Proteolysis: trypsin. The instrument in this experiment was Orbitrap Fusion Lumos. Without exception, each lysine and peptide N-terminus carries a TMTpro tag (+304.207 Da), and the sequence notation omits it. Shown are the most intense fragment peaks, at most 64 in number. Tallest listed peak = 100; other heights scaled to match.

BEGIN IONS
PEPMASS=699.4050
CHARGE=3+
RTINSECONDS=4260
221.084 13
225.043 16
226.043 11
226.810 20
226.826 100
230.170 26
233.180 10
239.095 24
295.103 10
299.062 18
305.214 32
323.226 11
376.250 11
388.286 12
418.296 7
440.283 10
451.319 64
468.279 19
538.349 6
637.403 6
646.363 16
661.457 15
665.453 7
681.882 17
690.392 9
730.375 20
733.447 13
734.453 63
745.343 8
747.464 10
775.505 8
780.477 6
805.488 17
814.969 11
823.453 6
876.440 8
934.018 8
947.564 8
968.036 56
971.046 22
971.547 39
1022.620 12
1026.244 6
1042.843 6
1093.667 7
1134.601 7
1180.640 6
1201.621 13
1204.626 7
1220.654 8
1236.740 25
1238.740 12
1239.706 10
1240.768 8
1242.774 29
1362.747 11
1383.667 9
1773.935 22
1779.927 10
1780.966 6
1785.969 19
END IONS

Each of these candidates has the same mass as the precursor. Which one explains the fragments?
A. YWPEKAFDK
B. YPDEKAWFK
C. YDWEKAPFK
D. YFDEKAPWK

(D)

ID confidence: 0.99
Assigned peaks:
- 305.214: tag ion
- 440.283: a1
- 451.319: y1
- 468.279: b1
- 637.403: y2
- 646.363: b5(2+)
- 681.882: b6(2+)
- 730.375: b3
- 734.453: y3
- 805.488: y4
- 814.969: y8(2+)
- 823.453: b8(2+)
- 1362.747: b6